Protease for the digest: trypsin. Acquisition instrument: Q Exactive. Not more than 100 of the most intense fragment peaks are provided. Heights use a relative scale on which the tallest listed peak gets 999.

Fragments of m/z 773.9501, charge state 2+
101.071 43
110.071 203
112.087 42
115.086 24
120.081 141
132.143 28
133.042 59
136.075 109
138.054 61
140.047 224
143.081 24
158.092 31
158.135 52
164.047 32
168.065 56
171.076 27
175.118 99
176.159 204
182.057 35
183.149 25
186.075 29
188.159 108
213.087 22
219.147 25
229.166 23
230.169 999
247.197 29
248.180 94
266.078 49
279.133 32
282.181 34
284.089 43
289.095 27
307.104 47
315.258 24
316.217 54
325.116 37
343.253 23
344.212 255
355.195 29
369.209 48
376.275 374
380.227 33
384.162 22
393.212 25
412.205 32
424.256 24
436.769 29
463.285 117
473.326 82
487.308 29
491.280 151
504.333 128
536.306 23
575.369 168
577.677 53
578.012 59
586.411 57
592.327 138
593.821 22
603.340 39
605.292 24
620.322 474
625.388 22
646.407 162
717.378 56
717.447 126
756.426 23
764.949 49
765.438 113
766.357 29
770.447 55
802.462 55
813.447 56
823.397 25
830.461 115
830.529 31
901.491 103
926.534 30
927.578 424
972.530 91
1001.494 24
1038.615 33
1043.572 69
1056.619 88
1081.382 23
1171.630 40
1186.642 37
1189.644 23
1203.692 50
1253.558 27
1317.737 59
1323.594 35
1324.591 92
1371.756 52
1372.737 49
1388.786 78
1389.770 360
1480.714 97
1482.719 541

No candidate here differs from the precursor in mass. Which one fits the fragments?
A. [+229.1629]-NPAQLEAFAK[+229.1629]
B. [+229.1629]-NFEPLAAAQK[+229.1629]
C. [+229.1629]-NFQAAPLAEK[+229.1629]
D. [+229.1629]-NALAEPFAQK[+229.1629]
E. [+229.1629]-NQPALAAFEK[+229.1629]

B

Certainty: 99%
Assignments:
* 376.275 = y1+
* 504.333 = y2+
* 575.369 = y3+
* 646.407 = y4+
* 717.447 = y5+
* 830.529 = y6+
* 927.578 = y7+
* 1056.619 = y8+
* 1203.692 = y9+
* 344.212 = b1+
* 491.280 = b2+
* 620.322 = b3+
* 717.378 = b4+
* 830.461 = b5+
* 901.491 = b6+
* 972.530 = b7+
* 1043.572 = b8+
* 1171.630 = b9+
* 487.308 = y2-NH3+
* 1038.615 = y8-H2O+
* 316.217 = a1+
* 463.285 = a2+
* 592.327 = a3+
* 802.462 = a5+
* 764.949 = p-H2O++
* 765.438 = p-NH3++
* 115.086 = internal AA-CO
* 143.081 = internal AA
* 282.181 = internal PLA
* 424.256 = internal PLAAA
* 101.071 = imm(Q)
* 120.081 = imm(F)
* 230.169 = whole tag